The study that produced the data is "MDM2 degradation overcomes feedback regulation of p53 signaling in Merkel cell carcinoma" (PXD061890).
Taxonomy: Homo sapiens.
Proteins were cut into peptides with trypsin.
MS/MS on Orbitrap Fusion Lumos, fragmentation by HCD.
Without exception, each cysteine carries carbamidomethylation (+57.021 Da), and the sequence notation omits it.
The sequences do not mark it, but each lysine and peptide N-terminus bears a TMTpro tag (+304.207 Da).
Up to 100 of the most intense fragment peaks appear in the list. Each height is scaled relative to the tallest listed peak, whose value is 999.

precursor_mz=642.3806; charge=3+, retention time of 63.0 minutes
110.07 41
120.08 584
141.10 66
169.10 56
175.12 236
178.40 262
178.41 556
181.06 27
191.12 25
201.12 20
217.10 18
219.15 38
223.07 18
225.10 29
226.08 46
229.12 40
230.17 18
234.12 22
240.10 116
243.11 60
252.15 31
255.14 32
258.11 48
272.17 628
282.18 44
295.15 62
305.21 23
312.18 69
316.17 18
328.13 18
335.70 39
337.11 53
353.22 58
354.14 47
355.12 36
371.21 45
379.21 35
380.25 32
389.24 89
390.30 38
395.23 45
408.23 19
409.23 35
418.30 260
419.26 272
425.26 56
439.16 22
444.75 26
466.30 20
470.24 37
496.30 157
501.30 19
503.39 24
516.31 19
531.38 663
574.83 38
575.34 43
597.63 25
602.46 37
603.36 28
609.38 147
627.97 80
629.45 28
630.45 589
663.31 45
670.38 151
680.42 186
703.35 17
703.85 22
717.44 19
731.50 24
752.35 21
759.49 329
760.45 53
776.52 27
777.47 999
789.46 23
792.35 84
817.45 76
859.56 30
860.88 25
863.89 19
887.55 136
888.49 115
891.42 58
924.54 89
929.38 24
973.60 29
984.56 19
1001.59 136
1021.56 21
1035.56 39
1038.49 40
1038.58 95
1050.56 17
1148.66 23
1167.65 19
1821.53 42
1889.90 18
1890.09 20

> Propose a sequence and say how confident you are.
LLVEQNFPAIAIHR (confidence 99%)

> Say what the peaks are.
- 110.07: imm. H
- 120.08: imm. F
- 141.10: internal PA-CO
- 169.10: internal PA
- 175.12: y1
- 201.12: internal VE-CO
- 229.12: internal VE
- 240.10: internal EQ-H2O
- 243.11: internal QN
- 258.11: internal EQ
- 282.18: internal PAI
- 295.15: y2-NH3
- 305.21: tag ion
- 312.18: y2
- 316.17: internal FPA
- 353.22: internal PAIA
- 389.24: y7²⁺
- 390.30: a1
- 408.23: y3-NH3
- 418.30: b1
- 425.26: y3
- 466.30: internal PAIAI
- 496.30: y4
- 503.39: a2
- 531.38: b2
- 602.46: a3
- 603.36: internal PAIAIH
- 609.38: y5
- 630.45: b3
- 680.42: y6
- 731.50: a4
- 759.49: b4
- 760.45: y7-NH3
- 777.47: y7
- 859.56: a5
- 887.55: b5
- 924.54: y8
- 973.60: a6
- 984.56: b6-NH3
- 1001.59: b6
- 1021.56: y9-NH3
- 1038.58: y9
- 1148.66: b7

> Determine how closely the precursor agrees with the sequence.
A theoretical m/z of 642.3812 puts the error at -1.0 ppm.

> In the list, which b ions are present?
b1, b2, b3, b4, b5, b6 and b7.